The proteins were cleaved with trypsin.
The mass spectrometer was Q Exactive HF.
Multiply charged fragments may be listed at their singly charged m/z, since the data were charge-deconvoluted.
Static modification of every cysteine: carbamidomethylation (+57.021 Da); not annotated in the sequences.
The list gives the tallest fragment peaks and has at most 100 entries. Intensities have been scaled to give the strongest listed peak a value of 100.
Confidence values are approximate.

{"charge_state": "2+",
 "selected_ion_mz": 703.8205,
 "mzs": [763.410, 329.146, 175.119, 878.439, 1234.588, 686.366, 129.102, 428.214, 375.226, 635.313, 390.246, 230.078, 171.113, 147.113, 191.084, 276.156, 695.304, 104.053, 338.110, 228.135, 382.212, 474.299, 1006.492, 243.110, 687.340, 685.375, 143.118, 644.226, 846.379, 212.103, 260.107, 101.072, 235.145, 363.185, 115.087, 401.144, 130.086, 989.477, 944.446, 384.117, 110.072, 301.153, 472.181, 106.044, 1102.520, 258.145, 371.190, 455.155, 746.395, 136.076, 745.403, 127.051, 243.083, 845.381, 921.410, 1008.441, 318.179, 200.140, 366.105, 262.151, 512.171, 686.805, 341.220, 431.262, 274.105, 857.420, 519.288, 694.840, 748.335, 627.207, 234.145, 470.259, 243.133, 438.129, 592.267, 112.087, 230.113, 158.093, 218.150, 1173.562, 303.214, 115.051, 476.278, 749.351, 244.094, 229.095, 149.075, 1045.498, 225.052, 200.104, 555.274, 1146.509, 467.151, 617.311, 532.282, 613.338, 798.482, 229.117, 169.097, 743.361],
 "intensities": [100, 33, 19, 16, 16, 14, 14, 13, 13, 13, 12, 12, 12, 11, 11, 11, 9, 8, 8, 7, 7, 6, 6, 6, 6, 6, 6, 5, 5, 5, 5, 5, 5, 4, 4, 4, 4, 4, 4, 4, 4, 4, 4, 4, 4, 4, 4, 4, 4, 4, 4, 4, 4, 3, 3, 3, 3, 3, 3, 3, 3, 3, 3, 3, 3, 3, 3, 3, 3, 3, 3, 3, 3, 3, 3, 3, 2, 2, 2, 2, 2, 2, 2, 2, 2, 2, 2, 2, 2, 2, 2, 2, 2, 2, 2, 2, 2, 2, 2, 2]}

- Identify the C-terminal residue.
  Lysine, i.e. K.

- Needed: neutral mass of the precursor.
  Take the m/z, subtract 1.00728, multiply what remains by 2, and you get 1405.626 Da.

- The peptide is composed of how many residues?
  13 residues in total.

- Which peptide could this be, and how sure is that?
  #1 GDGGNQDPFESRK (99%)

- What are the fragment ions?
  imm. Q: 101.07
imm. R-NH3: 112.09
y1-H2O: 129.10
y1-NH3: 130.09
y1: 147.11
GGN internal: 229.10
b3: 230.08
y2: 303.21
y6++: 382.21
b5-NH3: 384.12
y3: 390.25
b5: 401.14
b6-NH3: 512.17
y4: 519.29
b7-NH3: 627.21
b7: 644.23
precursor-NH3++: 695.30
y6-H2O: 745.40
y6-NH3: 746.40
y6: 763.41
y7: 878.44
y8-NH3: 989.48
y8: 1006.49
y9-H2O: 1102.52
y11: 1234.59

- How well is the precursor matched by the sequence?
  Error in ppm: +3.0 (calculated m/z 703.8184).

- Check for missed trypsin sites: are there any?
  The missed-cleavage count is 1, with no cut after R12.

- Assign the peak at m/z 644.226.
  m/z 644.226 = b7; the first 7 residues (GDGGNQD), charge 1+.

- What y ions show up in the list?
  y1, y2, y3, y4, y6, y7, y8 and y11.